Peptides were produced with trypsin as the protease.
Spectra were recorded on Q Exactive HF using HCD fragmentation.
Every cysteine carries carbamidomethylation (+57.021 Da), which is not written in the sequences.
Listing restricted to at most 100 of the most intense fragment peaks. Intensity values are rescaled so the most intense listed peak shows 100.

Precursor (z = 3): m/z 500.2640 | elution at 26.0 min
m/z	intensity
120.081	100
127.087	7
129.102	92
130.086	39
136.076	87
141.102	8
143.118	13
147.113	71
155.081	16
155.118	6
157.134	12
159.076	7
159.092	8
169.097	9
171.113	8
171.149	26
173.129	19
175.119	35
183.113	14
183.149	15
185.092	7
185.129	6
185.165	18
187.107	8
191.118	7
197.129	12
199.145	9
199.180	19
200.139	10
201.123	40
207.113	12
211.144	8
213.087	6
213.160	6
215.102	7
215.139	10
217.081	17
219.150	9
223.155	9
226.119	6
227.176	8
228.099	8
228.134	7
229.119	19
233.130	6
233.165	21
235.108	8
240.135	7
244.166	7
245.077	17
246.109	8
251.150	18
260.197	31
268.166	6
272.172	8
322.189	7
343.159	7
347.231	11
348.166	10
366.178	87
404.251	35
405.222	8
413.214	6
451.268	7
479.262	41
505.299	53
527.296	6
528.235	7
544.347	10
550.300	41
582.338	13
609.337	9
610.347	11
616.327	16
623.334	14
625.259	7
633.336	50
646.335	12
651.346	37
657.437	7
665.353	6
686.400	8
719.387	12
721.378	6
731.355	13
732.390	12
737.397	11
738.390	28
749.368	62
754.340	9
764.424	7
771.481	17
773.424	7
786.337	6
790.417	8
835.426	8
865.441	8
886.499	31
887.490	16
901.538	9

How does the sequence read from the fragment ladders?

The precursor ion at m/z 500.2640 carries charge 3+, so its neutral mass is 1497.770 Da.

y series (read from the C-terminus; start 19.018, water plus a proton):
y1 147.113: +128.095 = K
y2 260.197: +113.084 = L/I
y3 347.231: +87.034 = S
y4 404.251: +57.020 = G
y5 505.299: +101.048 = T
y7 749.368: +244.069 = maybe D + E, or M(+15.99) + P; order not shown
MH+ exceeds the last y ion by 749.41, corresponding to a gap of unknown composition

Starting from a proton (1.007), the b series reads from the N-terminus:
b2 229.119: +228.112 = maybe D + L/I, or E + V, or M + P; order not shown
b3 366.178: +137.059 = H
b4 479.262: +113.084 = L/I
b5 550.300: +71.038 = A
b6 651.346: +101.046 = T
b8 865.441: +214.095 = maybe D + V; order not shown

From b 651.346, y 749.368 and the neutral mass: 99.07 = V
From b 865.441, y 749.368 and the neutral mass: 115.02 = D
From b 865.441, y 505.299 and the neutral mass: 129.04 = E

Result: (228.112 Da)HLATVDETGSLK, incomplete where a mass is shown. I and L are not distinguished.

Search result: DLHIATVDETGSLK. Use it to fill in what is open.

DL weighs 228.111, for the gap of 228.112.
Its calculated mass is 1497.767 Da, and the precursor gives 1497.770.

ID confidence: 99%
Peaks accounted for:
mz,ion
129.102,y1-H2O
130.086,y1-NH3
147.113,y1
201.123,a2
228.099,internal-TGS-H2O
229.119,b2
240.135,b4^2
246.109,internal-TGS
260.197,y2
322.189,internal-HIA
347.231,y3
348.166,b3-H2O
366.178,b3
404.251,y4
451.268,a4
479.262,b4
505.299,y5
550.300,b5
616.327,y6-H2O
633.336,b6-H2O
651.346,b6
731.355,y7-H2O
749.368,y7
865.441,b8